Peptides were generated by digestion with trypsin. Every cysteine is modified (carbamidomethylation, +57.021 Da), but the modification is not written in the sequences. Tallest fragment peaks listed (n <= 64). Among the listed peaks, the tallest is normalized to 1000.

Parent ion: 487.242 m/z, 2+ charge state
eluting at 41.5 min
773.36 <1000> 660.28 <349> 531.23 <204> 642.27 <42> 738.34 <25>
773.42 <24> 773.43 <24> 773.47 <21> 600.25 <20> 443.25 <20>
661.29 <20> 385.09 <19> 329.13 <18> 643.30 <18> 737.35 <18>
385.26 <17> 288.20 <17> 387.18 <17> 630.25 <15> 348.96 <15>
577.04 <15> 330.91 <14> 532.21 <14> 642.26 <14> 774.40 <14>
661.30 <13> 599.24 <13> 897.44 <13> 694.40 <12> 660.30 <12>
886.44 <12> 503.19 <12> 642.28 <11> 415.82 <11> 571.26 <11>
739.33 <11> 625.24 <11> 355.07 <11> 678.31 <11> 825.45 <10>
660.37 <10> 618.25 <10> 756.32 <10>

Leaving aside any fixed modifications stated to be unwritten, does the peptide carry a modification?
Yes, the peptide carries phosphorylation on Y5.

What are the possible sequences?
SILEY[Phospho]LR
Assignment confidence: very strong

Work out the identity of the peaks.
288.20: y2, 387.18: y5^2, 443.25: b4, 531.23: y3, 599.24: int(ILEY[Phospho]), 642.27: y4-18, 660.28: y4, 756.32: y5-17, 773.36: y5, 886.44: y6

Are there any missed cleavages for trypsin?
None.

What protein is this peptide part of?
Leucine-rich repeat-containing protein 47 (LRRC47, Q8N1G4), residues 253 to 259.

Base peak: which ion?
It is y5 at m/z 773.36: the last 5 residues (LEYLR), charge 1+.